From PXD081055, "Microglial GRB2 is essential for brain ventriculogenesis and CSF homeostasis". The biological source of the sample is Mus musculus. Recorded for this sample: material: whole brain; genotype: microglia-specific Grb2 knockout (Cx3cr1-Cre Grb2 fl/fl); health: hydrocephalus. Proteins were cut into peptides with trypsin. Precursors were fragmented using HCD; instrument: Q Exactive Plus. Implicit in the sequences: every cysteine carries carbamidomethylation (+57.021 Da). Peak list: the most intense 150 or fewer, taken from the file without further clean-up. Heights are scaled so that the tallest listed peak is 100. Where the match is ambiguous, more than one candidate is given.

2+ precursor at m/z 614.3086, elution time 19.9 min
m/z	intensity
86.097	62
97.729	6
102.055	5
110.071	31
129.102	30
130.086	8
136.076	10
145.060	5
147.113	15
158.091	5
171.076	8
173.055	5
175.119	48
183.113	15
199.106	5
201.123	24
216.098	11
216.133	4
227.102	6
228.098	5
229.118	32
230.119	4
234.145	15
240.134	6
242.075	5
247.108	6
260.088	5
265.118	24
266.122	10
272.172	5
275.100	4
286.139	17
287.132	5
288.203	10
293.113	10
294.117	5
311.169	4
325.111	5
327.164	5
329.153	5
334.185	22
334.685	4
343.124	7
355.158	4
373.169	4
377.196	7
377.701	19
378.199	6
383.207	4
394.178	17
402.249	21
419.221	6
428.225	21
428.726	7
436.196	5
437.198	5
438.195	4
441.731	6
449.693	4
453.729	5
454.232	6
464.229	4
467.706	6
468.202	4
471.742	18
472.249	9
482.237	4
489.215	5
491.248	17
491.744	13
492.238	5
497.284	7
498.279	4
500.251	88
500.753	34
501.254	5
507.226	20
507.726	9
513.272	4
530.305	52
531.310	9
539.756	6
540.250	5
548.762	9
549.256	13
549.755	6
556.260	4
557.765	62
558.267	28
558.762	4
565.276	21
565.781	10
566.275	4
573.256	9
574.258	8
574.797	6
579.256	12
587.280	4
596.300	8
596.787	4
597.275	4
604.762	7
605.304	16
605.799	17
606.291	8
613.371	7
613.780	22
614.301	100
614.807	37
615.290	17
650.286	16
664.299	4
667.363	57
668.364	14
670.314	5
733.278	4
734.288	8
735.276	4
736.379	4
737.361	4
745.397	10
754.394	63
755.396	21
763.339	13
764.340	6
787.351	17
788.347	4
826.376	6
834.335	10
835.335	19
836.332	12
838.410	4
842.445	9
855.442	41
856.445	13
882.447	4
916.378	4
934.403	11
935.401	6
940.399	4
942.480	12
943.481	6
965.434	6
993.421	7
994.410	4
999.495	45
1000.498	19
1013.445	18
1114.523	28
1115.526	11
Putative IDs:
  LDGSTSHQNLR [almost certain]
Modified residues: none
Matched intensity: 54%
Bond coverage: 10 of 10
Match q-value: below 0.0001
Taxon: Mus musculus
Measured neutral mass: 1226.603 Da
Assignments: y9^2 = 500.251, y6 = 754.394, y10^2 = 557.765, immonium L/I = 86.097, y5 = 667.363, y4 = 530.305, y1 = 175.119, y9 = 999.495, y7 = 855.442, y9^2 iso1 = 500.753, b2 = 229.118, immonium H = 110.071, y10 = 1114.523, y10^2 iso1 = 558.267, a2 = 201.123, y5^2 = 334.185, y6 iso1 = 755.396, y3 = 402.249, y7^2 = 428.225, y6^2 = 377.701, y9 iso1 = 1000.498, y8^2 = 471.742, b3 = 286.139, parent-NH3^2 = 605.799, y9-H2O^2 = 491.248, parent-H2O^2 = 605.304, y5 iso1 = 668.364, y7 iso1 = 856.445, y10-NH3^2 = 549.256, y8 = 942.480, y10 iso1 = 1115.526, y2 = 288.203, int. HQ = 266.122, y10-H2O^2 = 548.762, y4 iso1 = 531.310, y7^2 iso1 = 428.726, y10-NH3^2 iso1 = 549.755, y7-H2O^2 = 419.221, y8 iso1 = 943.481, y6^2 iso1 = 378.199, int. DGS = 260.088, y9^2 iso2 = 501.254, int. GS = 145.060, int. DGS-H2O = 242.075, int. DG = 173.055, y1-NH3 = 158.091, b4-H2O = 355.158, y5^2 iso1 = 334.685, y7-NH3 = 838.410, b2 iso1 = 230.119, y6-H2O = 736.379, b4 = 373.169